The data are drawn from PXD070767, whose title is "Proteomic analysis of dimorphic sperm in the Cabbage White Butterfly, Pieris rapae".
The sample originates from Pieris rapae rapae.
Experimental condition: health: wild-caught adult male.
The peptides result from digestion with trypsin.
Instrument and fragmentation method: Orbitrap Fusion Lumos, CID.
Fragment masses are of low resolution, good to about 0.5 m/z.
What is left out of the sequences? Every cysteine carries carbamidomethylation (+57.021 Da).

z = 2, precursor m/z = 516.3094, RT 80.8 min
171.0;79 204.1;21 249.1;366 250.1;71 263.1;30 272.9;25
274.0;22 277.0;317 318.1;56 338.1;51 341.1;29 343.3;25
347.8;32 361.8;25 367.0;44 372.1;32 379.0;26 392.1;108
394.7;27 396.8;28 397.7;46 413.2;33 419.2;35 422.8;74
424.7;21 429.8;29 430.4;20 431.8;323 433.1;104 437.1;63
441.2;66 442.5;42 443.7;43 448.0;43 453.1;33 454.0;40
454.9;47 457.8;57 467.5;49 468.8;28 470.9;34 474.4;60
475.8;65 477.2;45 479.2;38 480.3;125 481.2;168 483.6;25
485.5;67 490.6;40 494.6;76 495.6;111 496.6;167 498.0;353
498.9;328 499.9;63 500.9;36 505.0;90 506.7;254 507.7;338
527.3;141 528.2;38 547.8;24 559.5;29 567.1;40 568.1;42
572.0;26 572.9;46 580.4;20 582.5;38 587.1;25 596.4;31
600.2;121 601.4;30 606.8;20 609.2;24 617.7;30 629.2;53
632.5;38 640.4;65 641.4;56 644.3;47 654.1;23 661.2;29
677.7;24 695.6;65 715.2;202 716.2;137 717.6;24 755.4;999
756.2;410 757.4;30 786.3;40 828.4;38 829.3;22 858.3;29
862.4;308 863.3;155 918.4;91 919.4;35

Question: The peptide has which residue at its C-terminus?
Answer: That is lysine (K).

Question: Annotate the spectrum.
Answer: 204.1 y2 | 527.3 y5 | 640.4 y6 | 755.4 y7 | 918.4 y8 | 277.0 b2 | 392.1 b3 | 505.0 b4 | 715.2 b6 | 828.4 b7 | 413.2 y4-NH3 | 249.1 a2 | 507.7 p-H2O++ | 528.2 y5 isotope | 756.2 y7 isotope | 829.3 b7 isotope | 919.4 y8 isotope

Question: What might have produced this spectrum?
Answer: IYDLPILGK
P(correct): 0.99

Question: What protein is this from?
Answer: BHLH domain-containing protein (PIBRA_LOCUS8030, A0A9P0TFR5, Pieris brassicae), residues 185 to 193; the same sequence is also encoded elsewhere (other genes: 3).

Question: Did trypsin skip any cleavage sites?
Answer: Missed sites: 0.

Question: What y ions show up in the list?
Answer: y2, y5, y6, y7 and y8.